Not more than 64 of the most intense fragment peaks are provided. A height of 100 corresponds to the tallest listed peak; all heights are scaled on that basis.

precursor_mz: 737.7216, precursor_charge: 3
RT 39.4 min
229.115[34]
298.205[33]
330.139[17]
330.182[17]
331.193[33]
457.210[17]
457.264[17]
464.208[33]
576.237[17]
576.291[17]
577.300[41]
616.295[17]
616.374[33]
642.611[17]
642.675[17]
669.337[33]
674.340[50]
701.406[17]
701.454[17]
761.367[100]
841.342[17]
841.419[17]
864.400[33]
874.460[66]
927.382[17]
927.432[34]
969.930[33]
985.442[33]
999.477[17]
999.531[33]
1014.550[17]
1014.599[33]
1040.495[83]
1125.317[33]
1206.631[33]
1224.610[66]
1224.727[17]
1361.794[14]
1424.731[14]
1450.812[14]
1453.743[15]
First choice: QPGSTVNAGDILAILSLDDPSK
Certainty: 90%
Other possibilities: none close
Elemental formula: C95H159N25O35
Calculated monoisotopic mass: 2210.1430 Da
Intensity explained: 40%
Bond coverage: 7 of 21
Order not fixed by the main ion series: Q1-D10, L12-A13, L17-D19, P20-K22
Marked peaks:
y7	761.37
b11	1040.50
y8	874.46
b13	1224.61
y6	674.34
b10	927.43
y3	331.19
b13-H2O	1206.63
b15	1450.81

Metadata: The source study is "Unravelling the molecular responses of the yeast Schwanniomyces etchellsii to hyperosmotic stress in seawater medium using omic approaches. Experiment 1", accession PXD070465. Sample conditions: organism: Schwanniomyces etchellsii; strain: CECT 11406; material: yeast cells. The proteins were cleaved with trypsin. MS used: TripleTOF 6600+.